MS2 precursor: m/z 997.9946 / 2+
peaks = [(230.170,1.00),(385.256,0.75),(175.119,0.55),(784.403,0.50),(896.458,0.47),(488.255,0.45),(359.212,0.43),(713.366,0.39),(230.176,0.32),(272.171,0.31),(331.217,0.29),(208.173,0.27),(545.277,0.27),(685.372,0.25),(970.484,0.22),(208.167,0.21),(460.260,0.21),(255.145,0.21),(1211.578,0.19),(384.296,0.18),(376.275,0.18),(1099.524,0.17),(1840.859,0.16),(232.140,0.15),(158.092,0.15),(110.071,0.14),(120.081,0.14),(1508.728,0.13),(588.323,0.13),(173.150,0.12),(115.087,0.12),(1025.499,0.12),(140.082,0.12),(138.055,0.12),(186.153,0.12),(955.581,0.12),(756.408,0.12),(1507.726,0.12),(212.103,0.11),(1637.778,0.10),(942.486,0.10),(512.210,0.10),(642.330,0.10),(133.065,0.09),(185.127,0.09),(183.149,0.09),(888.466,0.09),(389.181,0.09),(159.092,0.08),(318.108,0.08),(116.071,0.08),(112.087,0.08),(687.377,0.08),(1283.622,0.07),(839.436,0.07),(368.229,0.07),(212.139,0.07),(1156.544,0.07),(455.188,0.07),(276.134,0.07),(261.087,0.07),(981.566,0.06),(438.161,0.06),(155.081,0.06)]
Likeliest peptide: (tmt)-EEGPAAWEGPNQDLPR
Est. probability: 0.99
Modifications: a TMT 6/10/11-plex tag on the N-terminus; Molecular formula: C84[13C]4H132N23[15N]O29; Matched intensity: 67%; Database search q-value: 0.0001; Protein match: CUE domain-containing protein 2 (CUEDC2, Q9H467); Residues: 187-202; Species: Homo sapiens
Assignments:
m/z 175.119: y1
m/z 272.171: y2
m/z 385.256: y3
m/z 839.436: y7
m/z 896.458: y8
m/z 1025.499: y9
m/z 1211.578: y10
m/z 1507.726: y14
m/z 359.212: b1
m/z 488.255: b2
m/z 545.277: b3
m/z 642.330: b4
m/z 713.366: b5
m/z 784.403: b6
m/z 970.484: b7
m/z 1099.524: b8
m/z 1156.544: b9
m/z 158.092: y1-NH3
m/z 255.145: y2-NH3
m/z 368.229: y3-NH3
m/z 331.217: a1
m/z 460.260: a2
m/z 685.372: a5
m/z 756.408: a6
m/z 942.486: a7
m/z 155.081: internal GP
m/z 212.103: internal PN
m/z 455.188: internal PNQD
m/z 112.087: immonium R-NH3
m/z 159.092: immonium W
m/z 230.170: tag ion
m/z 1508.728: y14+i

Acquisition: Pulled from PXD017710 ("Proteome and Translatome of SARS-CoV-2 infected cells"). The sample is from Homo sapiens. Recorded for this sample: run type: fraction series; material: cells; fraction: 1. Protease for the digest: trypsin. Measured on Q Exactive HF (HCD).